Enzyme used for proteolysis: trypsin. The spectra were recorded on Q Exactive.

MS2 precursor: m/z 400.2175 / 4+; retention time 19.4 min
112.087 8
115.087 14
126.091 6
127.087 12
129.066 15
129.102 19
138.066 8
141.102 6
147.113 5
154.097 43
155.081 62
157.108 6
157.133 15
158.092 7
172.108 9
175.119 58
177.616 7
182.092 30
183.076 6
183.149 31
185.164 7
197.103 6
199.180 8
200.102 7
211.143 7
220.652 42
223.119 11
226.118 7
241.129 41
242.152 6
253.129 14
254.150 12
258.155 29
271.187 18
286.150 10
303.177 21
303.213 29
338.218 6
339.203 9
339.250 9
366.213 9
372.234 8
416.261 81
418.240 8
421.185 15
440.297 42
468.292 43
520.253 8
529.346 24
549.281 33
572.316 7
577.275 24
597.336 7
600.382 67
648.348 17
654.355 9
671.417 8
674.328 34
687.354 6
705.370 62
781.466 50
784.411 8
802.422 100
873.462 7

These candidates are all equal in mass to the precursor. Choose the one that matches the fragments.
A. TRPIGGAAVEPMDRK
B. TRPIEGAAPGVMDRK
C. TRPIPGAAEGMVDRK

B fits best.

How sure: confident
What each peak is:
- y_1, 147.113
- y_2, 303.213
- y_3, 418.240
- y_4, 549.281
- y_5, 648.348
- y_6, 705.370
- y_7, 802.422
- y_8, 873.462
- b_2, 258.155
- b_4, 468.292
- b_5, 597.336
- b_6, 654.355
- y_1-H2O, 129.102
- y_6-H2O, 687.354
- y_7-H2O, 784.411
- b_2-NH3, 241.129
- a_4, 440.297
- int APG, 226.118
- int PGV, 254.150
- imm R-NH3, 112.087
Likely co-fragmented peptide: QAAILQR [z=2] - y_1 175.119, b_2 200.102, y_2 303.177, y_3 416.261, y_4 529.346, y_5 600.382, y_6 671.417